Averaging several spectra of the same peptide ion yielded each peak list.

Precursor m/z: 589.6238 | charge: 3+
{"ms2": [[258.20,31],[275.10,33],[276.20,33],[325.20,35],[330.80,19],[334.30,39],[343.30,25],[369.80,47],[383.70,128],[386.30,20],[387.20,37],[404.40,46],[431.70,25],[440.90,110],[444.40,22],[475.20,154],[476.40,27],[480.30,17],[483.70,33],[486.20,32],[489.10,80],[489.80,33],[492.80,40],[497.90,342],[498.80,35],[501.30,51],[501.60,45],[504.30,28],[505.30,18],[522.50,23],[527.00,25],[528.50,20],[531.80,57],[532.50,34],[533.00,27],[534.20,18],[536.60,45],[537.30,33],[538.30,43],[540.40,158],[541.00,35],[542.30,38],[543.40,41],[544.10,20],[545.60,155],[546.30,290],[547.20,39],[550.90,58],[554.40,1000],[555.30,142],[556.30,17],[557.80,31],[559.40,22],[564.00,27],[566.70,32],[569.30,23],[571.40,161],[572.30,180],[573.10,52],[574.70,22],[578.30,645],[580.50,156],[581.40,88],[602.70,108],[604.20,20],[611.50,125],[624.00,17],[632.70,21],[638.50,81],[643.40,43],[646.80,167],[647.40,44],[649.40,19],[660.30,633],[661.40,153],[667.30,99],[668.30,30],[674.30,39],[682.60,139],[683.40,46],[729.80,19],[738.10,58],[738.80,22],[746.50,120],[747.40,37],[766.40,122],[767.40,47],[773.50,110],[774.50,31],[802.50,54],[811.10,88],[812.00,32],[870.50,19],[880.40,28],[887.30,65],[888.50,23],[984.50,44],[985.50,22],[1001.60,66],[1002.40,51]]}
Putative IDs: {"HHQTYVNNLNAAQEK": "99%"}
Mods: none
Elemental formula: C75H115N25O25
Explained intensity: 52%
From protein: Superoxide dismutase [Mn], mitochondrial (sod2, Q9UQX0)
Residues whose order the peaks leave open: Q3-T4
Fragment matches:
m/z 475.20: y4
m/z 546.30: y5
m/z 660.30: y6
m/z 773.50: y7
m/z 1001.60: y9
m/z 501.30: y9^2+
m/z 275.10: b2
m/z 504.30: b4
m/z 667.30: b5
m/z 766.40: b6
m/z 383.70: b6^2+
m/z 880.40: b7
m/z 440.90: b7^2+
m/z 497.90: b8^2+
m/z 554.40: b9^2+
m/z 611.50: b10^2+
m/z 646.80: b11^2+
m/z 682.60: b12^2+
m/z 746.50: b13^2+
m/z 811.10: b14^2+
m/z 486.20: b4-18
m/z 476.40: y4 iso1
m/z 547.20: y5 iso1
m/z 661.40: y6 iso1
m/z 668.30: b5 iso1
m/z 767.40: b6 iso1
m/z 774.50: y7 iso1
m/z 1002.40: y9 iso1

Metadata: The sample is from Schizosaccharomyces pombe. Fragmented using CID. Fragment masses are of low resolution, good to about 0.5 m/z.